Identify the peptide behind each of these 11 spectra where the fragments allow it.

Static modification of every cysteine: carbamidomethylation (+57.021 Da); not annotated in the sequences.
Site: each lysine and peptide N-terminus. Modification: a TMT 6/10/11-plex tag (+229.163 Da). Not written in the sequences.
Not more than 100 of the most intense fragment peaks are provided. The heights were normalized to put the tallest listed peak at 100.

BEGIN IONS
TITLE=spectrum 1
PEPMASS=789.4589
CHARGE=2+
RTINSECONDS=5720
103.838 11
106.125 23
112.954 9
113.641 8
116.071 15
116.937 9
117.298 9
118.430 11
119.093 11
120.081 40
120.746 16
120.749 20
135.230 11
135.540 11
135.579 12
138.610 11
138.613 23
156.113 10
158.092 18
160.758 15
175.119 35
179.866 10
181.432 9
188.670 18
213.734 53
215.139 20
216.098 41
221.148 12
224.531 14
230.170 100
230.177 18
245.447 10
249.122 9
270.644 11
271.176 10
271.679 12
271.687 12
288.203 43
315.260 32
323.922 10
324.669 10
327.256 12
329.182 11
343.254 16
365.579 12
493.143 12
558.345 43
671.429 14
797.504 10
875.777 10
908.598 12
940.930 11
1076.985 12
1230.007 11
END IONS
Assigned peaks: y1 = 175.12; y2 = 288.20; b1 = 343.25; b3 = 558.35; b4 = 671.43; y1-17 = 158.09; y2-17 = 271.18; a1 = 315.26; SQI internal = 329.18; imm. F = 120.08; whole tag = 230.17
Rank 1: ISQIITEFEIR, more likely than not

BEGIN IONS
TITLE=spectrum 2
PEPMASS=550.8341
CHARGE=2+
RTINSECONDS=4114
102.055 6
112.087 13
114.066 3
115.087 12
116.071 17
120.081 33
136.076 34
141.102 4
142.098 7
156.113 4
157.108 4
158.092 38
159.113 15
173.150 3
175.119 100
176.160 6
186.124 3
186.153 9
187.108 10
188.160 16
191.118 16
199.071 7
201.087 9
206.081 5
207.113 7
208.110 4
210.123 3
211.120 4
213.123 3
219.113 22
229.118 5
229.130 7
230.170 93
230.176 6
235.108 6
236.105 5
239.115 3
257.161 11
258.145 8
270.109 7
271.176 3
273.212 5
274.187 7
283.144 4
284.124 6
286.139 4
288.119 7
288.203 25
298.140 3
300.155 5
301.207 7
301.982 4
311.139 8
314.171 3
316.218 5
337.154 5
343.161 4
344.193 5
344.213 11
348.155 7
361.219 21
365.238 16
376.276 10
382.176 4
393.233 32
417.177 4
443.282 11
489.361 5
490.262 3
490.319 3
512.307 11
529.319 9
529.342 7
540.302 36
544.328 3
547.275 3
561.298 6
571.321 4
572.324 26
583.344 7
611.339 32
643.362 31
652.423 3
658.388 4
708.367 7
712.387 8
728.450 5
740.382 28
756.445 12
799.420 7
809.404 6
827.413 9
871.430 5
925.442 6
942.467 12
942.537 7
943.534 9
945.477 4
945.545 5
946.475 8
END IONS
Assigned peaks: y1 = 175.12; y5 = 529.34; y6 = 658.39; b1 = 344.21; b2 = 443.28; b3 = 572.32; b4 = 643.36; b5 = 756.45; y1-18 = 157.11; y1-17 = 158.09; y2-17 = 229.13; a1 = 316.22; a3 = 544.33; a5 = 728.45; VEA internal = 300.16; EAL internal = 314.17; imm. E = 102.06; imm. R-17 = 112.09; whole tag = 230.17
Rank 1: NVEALVAR, more likely than not

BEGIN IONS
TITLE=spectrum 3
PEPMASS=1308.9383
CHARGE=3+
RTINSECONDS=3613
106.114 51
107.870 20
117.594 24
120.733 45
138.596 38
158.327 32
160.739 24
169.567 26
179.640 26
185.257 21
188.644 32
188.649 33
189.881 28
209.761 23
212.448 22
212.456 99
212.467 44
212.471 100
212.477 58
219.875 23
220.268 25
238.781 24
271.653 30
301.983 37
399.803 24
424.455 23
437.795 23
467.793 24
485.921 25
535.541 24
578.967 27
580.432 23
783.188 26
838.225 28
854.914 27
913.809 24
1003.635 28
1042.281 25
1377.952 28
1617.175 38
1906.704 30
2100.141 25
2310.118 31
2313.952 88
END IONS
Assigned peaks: none
Rank 1: none found

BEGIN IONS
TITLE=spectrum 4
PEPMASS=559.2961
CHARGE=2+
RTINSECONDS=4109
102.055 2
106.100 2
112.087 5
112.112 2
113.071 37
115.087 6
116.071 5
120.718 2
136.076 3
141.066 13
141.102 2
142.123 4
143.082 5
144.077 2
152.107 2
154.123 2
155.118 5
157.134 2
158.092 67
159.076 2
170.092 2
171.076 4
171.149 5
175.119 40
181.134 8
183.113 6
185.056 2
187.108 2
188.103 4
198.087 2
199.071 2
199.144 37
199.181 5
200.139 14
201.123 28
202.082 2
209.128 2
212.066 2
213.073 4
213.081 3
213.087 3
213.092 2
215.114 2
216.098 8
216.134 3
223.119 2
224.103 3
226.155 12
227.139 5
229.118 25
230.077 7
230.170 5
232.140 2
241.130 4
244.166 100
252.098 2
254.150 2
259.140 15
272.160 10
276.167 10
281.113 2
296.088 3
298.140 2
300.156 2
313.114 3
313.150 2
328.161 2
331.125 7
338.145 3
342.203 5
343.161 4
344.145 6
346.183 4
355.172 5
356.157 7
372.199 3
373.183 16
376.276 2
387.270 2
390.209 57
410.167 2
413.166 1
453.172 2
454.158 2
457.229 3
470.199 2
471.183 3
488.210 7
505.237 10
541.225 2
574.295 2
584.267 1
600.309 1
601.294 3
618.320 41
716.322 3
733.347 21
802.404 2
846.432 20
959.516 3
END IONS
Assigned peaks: none
Rank 1: none found

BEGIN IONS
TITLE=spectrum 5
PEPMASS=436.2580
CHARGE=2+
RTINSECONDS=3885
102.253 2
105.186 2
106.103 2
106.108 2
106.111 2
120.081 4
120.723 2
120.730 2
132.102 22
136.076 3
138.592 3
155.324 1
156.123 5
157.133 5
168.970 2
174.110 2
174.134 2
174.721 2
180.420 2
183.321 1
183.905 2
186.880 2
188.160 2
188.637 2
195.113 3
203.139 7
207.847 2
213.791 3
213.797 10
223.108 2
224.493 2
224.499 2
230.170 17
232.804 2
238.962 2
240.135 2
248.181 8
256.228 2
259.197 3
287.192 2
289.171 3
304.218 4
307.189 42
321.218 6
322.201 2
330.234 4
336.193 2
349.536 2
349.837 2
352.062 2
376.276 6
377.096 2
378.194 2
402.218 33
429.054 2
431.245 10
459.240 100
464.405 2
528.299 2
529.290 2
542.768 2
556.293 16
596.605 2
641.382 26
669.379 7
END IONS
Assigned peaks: none
Rank 1: unknown

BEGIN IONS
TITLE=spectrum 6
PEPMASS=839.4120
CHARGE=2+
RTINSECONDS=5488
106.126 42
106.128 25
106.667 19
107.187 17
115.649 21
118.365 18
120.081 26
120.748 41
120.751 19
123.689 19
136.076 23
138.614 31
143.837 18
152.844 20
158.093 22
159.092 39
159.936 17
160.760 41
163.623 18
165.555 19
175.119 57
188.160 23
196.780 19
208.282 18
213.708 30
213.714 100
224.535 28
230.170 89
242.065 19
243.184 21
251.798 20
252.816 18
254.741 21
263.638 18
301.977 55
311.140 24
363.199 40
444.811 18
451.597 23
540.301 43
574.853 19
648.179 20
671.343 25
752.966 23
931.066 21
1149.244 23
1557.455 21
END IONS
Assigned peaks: y1 = 175.12; y3 = 363.20; b2 = 540.30; b3 = 671.34; y1-17 = 158.09; imm. F = 120.08; imm. Y = 136.08; imm. W = 159.09; whole tag = 230.17
Rank 1: FYMLWETDTSR, about even

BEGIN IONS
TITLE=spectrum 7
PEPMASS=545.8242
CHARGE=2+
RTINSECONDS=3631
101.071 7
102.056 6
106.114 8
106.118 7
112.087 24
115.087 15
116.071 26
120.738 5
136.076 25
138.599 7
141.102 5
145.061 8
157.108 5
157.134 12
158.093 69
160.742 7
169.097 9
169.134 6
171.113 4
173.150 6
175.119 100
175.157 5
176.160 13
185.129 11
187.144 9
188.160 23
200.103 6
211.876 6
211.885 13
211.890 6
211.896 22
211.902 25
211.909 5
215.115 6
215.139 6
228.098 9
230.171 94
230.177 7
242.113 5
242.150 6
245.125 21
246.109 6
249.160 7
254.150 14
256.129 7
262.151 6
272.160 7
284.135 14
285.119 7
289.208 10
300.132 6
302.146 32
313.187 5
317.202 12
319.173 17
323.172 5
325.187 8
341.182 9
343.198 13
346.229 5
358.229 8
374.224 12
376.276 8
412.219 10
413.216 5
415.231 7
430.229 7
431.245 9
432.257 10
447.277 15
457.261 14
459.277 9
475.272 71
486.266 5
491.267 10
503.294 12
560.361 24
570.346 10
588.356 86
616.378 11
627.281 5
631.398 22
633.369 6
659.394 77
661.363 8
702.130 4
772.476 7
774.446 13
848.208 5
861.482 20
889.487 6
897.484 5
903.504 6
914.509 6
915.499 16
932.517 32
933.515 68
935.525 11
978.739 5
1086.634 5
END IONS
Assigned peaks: y1 = 175.12; y5 = 503.29; y6 = 616.38; y8 = 774.45; b1 = 317.20; b2 = 374.22; b3 = 475.27; b4 = 588.36; y1-18 = 157.11; y1-17 = 158.09; y2-17 = 215.12; y5-17 = 486.27; b3-18 = 457.26; b4-18 = 570.35; a1 = 289.21; a2 = 346.23; a3 = 447.28; a4 = 560.36; GTL-18 internal = 254.15; GTL internal = 272.16; imm. R-17 = 112.09; whole tag = 230.17
Rank 1: SGTLGTLGR, about even

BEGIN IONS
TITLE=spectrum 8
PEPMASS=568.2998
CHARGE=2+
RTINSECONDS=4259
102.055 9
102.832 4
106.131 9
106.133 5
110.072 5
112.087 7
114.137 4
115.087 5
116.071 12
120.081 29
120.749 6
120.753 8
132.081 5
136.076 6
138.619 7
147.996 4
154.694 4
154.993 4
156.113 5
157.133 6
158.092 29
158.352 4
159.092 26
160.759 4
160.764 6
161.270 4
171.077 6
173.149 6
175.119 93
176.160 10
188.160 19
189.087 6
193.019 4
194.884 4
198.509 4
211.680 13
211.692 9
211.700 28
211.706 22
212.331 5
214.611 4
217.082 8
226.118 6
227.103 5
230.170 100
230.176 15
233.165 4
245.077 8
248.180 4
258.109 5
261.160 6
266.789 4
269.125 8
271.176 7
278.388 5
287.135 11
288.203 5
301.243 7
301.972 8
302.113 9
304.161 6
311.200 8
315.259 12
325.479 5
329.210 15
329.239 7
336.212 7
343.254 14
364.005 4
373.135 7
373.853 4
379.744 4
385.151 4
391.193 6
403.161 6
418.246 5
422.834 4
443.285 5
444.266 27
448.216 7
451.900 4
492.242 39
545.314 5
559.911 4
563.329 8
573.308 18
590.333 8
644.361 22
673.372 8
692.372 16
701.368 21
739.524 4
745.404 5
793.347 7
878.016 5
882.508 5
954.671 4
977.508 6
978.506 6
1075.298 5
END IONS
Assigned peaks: y1 = 175.12; y2 = 304.16; y3 = 391.19; y4 = 492.24; y6 = 793.35; b1 = 343.25; b3 = 644.36; b4 = 745.40; y1-17 = 158.09; y2-17 = 287.14; a1 = 315.26; WDT-18 internal = 385.15; WDT internal = 403.16; imm. E = 102.06; imm. R-17 = 112.09; imm. W = 159.09; whole tag = 230.17
Rank 1: IWDTSER, more likely than not

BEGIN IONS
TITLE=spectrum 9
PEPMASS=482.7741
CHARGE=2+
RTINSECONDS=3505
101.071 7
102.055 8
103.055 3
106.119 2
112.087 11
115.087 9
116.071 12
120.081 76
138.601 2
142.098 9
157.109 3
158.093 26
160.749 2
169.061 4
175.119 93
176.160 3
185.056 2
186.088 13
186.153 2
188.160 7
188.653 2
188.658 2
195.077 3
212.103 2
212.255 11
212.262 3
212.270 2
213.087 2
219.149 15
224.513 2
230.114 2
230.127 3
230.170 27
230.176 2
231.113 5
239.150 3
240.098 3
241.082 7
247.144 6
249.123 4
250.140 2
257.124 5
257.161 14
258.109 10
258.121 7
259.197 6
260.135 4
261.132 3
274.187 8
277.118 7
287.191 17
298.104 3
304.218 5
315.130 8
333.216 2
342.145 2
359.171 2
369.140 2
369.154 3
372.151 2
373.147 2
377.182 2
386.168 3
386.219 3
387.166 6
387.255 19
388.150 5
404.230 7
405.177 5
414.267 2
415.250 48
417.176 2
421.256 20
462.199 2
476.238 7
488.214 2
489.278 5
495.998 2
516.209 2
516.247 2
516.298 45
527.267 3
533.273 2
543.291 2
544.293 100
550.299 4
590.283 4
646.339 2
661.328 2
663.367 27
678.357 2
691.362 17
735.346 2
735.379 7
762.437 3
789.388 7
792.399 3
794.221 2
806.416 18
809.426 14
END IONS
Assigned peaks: none
Rank 1: unidentified

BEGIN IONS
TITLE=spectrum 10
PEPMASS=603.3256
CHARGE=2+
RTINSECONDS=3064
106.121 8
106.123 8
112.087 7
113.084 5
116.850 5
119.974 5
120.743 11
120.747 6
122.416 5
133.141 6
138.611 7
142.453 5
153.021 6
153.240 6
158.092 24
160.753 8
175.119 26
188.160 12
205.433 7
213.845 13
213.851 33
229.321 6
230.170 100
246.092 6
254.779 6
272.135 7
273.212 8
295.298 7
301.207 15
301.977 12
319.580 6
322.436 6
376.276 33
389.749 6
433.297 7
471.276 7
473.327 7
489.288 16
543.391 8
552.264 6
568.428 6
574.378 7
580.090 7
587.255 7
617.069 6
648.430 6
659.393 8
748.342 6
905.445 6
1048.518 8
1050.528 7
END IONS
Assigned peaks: y1 = 175.12; y10 = 905.45; b1 = 301.21; b3 = 489.29; b5 = 659.39; y1-17 = 158.09; y3-17 = 272.14; y7-17 = 587.26; b3-18 = 471.28; a1 = 273.21; imm. R-17 = 112.09; whole tag = 230.17
Rank 1: ATSLGSGNGGR, more likely than not

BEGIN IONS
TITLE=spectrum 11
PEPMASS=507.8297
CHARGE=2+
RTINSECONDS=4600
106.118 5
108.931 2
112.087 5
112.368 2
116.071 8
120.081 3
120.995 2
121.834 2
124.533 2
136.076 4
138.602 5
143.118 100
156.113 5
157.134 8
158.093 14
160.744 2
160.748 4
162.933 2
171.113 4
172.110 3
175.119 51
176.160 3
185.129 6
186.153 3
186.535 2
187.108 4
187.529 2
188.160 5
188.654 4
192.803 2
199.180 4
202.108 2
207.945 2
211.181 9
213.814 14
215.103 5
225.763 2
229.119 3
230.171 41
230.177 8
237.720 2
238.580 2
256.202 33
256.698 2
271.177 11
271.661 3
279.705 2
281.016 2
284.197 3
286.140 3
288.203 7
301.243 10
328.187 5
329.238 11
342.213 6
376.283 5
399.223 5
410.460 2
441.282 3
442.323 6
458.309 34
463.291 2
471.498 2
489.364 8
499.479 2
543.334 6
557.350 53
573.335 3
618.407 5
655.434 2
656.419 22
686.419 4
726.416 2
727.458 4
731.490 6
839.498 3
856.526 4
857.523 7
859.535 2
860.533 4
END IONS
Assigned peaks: y1 = 175.12; y2 = 288.20; y4 = 458.31; y5 = 573.34; y6 = 686.42; b1 = 329.24; b2 = 442.32; b3 = 557.35; b4 = 656.42; b5 = 727.46; y1-17 = 158.09; y2-17 = 271.18; y3-17 = 342.21; y4-17 = 441.28; a1 = 301.24; VAL internal = 284.20; DVA internal = 286.14; LDV internal = 328.19; LDVA internal = 399.22; imm. R-17 = 112.09; whole tag = 230.17
Rank 1: VLDVALR, highly likely
Modifications: only the fixed ones | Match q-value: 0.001 | Protein match: DNA primase small subunit (Prim1, Q24317) | Location: 159-165 | Organism: Drosophila melanogaster | Residues whose order the peaks leave open: none

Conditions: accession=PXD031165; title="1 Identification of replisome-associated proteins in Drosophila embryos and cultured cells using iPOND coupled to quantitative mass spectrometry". Organism: Drosophila melanogaster. Sample details: material: whole embryos; time: 3-5 h after egg laying (post-MZT); extract: iPOND streptavidin pull-down of EdU-labelled nascent chromatin; multiplexed conditions: EdU pulse and thymidine chase replicates. The enzyme used for digestion was trypsin. Precursors were fragmented using HCD.